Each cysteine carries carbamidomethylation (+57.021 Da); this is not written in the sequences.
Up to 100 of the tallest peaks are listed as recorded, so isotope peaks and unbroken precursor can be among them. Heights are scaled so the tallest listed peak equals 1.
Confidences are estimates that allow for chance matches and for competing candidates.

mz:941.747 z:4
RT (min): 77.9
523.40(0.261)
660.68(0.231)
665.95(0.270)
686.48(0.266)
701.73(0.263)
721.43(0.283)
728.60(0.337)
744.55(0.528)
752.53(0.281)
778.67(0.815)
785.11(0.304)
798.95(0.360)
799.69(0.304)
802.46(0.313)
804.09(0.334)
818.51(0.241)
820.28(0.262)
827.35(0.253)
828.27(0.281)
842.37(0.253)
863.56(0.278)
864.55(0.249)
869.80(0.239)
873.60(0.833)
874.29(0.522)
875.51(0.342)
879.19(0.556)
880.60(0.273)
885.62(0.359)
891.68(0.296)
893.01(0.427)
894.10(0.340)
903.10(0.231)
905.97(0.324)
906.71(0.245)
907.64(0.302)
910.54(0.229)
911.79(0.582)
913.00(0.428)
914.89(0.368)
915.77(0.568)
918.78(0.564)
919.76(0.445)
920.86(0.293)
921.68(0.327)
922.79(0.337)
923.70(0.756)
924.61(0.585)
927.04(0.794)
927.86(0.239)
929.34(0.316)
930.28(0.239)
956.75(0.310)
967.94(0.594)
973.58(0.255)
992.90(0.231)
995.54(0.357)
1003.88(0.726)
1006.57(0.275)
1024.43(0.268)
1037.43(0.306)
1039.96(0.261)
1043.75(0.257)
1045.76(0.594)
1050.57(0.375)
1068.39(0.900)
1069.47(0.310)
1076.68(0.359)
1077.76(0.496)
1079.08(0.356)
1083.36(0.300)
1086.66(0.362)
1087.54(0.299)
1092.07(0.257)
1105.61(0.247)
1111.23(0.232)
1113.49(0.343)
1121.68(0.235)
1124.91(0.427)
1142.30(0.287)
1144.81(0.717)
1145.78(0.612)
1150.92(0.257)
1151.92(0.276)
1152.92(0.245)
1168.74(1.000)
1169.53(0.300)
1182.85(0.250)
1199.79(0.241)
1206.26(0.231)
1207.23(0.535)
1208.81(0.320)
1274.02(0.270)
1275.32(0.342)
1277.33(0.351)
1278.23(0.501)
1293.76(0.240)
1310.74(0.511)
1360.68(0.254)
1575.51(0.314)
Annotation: y10(2+) (523.40) | y7 (744.55) | y8 (873.60) | b9-NH3 (880.60) | b18(2+) (918.78) | b20(2+) (1003.88) | y10 (1045.76) | b21(2+) (1068.39) | b22(2+) (1124.91) | y11 (1144.81) | y11 M+1 (1145.78) | y12 (1274.02)
Best match: LN(deam)GGAMRVPTPNVSLVDLVAELNQEVTAEEVNAALK via the M+1 peak (65%)

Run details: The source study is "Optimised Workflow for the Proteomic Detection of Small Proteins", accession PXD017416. Source organism: Bacillus subtilis subsp. subtilis str. 168. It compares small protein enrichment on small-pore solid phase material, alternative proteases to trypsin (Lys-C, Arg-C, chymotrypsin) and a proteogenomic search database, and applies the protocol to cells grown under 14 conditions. For digestion, trypsin was used. Method used for fragmentation: CID. The fragment scans are low resolution (about ±0.5 m/z).